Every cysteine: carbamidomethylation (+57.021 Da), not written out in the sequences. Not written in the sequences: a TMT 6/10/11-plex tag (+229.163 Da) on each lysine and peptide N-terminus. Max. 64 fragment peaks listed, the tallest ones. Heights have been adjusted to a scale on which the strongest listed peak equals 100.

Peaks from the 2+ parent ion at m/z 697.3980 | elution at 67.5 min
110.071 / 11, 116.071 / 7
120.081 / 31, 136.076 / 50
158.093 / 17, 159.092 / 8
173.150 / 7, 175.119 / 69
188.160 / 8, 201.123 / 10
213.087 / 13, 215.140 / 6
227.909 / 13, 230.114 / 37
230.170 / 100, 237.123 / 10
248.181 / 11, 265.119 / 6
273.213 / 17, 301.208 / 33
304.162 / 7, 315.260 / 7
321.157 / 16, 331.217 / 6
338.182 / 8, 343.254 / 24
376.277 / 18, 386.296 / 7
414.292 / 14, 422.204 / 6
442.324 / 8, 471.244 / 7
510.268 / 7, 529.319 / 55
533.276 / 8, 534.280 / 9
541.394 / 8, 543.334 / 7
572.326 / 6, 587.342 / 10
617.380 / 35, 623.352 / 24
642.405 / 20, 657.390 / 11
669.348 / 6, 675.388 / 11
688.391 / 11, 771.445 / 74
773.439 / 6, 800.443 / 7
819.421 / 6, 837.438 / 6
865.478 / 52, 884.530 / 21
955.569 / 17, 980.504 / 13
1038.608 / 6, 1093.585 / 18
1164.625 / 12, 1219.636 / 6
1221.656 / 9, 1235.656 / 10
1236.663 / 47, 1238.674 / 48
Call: ALDIEIATYR
Estimated confidence: 0.50
Runners-up: ALDLEIATYR (0.50)
Mass alone cannot separate the I and L versions.
Precursor neutral mass: 1392.781 Da
Ions assigned for the first candidate: 230.170 tag ion, 771.445 b5, 175.119 y1, 529.319 b3, 865.478 y7, 136.076 imm(Y), 301.208 b1, 623.352 y5, 884.530 b6, 642.405 b4, 1093.585 y9, 273.213 a1, 955.569 b7, 158.093 y1-NH3, 321.157 y2-NH3, 414.292 b2, 980.504 y8, 688.391 p-H2O^2, 237.123 internal-TY-CO, 338.182 y2, 471.244 internal-LDIE, 510.268 y4, 386.296 a2, 1038.608 b8-H2O, 265.119 internal-TY, 422.204 y3-NH3

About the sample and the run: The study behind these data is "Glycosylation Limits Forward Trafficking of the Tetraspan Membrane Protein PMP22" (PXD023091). Biological source: Homo sapiens. Proteins were subjected to digestion with trypsin. For these spectra the fragmentation method was HCD.